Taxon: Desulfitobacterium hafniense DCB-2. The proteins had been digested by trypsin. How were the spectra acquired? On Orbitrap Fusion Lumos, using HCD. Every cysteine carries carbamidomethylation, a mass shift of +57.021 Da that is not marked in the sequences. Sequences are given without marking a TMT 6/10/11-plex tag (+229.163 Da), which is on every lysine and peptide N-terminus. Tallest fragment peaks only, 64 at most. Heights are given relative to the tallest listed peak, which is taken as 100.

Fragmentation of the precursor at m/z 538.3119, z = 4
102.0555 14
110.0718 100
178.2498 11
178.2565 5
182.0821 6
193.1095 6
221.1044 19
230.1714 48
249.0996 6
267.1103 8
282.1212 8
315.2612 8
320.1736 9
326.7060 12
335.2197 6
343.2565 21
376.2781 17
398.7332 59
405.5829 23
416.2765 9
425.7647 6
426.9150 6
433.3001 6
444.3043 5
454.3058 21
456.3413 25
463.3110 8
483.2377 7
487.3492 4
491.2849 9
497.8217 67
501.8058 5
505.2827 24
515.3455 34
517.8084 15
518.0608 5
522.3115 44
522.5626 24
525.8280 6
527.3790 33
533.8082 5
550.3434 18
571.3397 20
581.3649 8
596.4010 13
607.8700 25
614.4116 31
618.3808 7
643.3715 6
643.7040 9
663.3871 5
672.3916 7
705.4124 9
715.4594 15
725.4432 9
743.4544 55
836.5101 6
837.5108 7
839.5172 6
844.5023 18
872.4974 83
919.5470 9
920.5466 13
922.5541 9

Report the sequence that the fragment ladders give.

The neutral mass is 2149.218 Da for the 4+ precursor at m/z 538.3119.

y ions, from the C-terminus, starting at water plus a proton (19.018):
y1 376.2781: +357.2603 = K(+229.16)
y2 463.3110: +87.0329 = S
y3 550.3434: +87.0324 = S
The gap from the last y ion to the whole peptide (MH+) is 1599.88, which corresponds to unidentified residues

b ladder (N-terminus first), start = proton (1.007):
b1 343.2565: +342.2492 = L/I with the terminal +229.16
b2 456.3413: +113.0848 = L/I
b3 527.3790: +71.0377 = A
b4 614.4116: +87.0326 = S
b5 743.4544: +129.0428 = E
b6 872.4974: +129.0430 = E

Given the precursor mass, the b ion at 872.4974 and the y ion at 550.3434 break bonds that are 728.39 apart: unidentified residues

Sequence with mass gaps: LLASEE{728.39}SSK. I and L are not distinguished.

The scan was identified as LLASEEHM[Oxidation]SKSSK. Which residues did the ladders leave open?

728.39 = HM[Oxidation]SK[TMT6plex] (calculated 728.384)
The whole peptide comes to 2149.202 Da, against 2149.218 measured.

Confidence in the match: 99%
Peak annotations: E immonium = 102.0555; H immonium = 110.0718; cleaved tag = 230.1714; int EH-H2O = 249.0996; int EH = 267.1103; a1 = 315.2612; b1 = 343.2565; y1 = 376.2781; y7 3+ = 426.9150; y4 2+ = 454.3058; b2 = 456.3413; y2 = 463.3110; y5 2+ = 497.8217; b7 2+ = 505.2827; parent-CH4SO 4+ = 522.3115; parent-CH4SO 4+ 13C = 522.5626; b3 = 527.3790; parent-H2O 4+ = 533.8082; y3 = 550.3434; y6 2+ = 571.3397; b4-H2O = 596.4010; b4 = 614.4116; a5 = 715.4594; b5-H2O = 725.4432; b5 = 743.4544; a6 = 844.5023; b6 = 872.4974